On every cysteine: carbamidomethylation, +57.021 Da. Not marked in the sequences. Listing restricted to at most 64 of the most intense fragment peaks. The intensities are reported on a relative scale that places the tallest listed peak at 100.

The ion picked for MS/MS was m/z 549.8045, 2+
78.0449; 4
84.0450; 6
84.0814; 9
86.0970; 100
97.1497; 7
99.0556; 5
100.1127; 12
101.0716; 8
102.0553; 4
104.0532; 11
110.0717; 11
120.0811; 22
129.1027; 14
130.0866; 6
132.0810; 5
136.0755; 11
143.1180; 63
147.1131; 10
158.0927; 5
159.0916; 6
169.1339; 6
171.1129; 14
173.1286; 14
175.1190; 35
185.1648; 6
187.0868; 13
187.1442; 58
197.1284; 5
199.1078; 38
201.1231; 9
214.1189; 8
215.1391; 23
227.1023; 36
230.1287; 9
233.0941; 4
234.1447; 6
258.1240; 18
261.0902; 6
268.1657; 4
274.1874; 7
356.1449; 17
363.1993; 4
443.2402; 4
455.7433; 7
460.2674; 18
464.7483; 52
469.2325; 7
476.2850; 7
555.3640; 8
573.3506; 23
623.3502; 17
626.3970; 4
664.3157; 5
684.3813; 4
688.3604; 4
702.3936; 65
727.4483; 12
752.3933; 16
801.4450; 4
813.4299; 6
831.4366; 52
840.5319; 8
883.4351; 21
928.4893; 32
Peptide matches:
1) GLPEELWVR | good
Mods: none
Formula: C51H79N13O14
Mass error: +6.8 ppm
Explained intensity: 58%
Source protein: HEAT repeat-containing protein 1 (Heatr1, G3X9B1)
Location: 762-770
Observed mass: 1097.594 Da
Residues the ladder does not order: G1-L2
Peak annotations:
78.0449; 4 unknown
84.0450; 6 imm E-H2O
84.0814; 9 unknown
86.0970; 100 imm L/I
97.1497; 7 unknown
99.0556; 5 unknown
100.1127; 12 unknown
101.0716; 8 unknown
102.0553; 4 imm E
104.0532; 11 unknown
110.0717; 11 unknown
120.0811; 22 unknown
129.1027; 14 unknown
130.0866; 6 unknown
132.0810; 5 unknown
136.0755; 11 unknown
143.1180; 63 a2+
147.1131; 10 unknown
158.0927; 5 y1-NH3+
159.0916; 6 imm W
169.1339; 6 unknown
171.1129; 14 b2+
173.1286; 14 unknown
175.1190; 35 y1+
185.1648; 6 unknown
187.0868; 13 unknown
187.1442; 58 unknown
197.1284; 5 unknown
199.1078; 38 internal PE-CO
201.1231; 9 unknown
214.1189; 8 unknown
215.1391; 23 unknown
227.1023; 36 internal PE
230.1287; 9 unknown
233.0941; 4 unknown
234.1447; 6 unknown
258.1240; 18 unknown
261.0902; 6 unknown
268.1657; 4 b3+
274.1874; 7 y2+
356.1449; 17 internal PEE
363.1993; 4 unknown
443.2402; 4 y3-NH3+
455.7433; 7 y7-H2O++
460.2674; 18 y3+
464.7483; 52 y7++
469.2325; 7 internal LPEE
476.2850; 7 unknown
555.3640; 8 unknown
573.3506; 23 y4+
623.3502; 17 unknown
626.3970; 4 unknown
664.3157; 5 unknown
684.3813; 4 y5-H2O+
688.3604; 4 unknown
702.3936; 65 y5+
727.4483; 12 unknown
752.3933; 16 unknown
801.4450; 4 unknown
813.4299; 6 y6-H2O+
831.4366; 52 y6+
840.5319; 8 unknown
883.4351; 21 unknown
928.4893; 32 y7+

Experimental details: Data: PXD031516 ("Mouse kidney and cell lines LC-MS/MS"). The sample analysed here came from Mus musculus. Protease used: trypsin. Fragmentation used: HCD.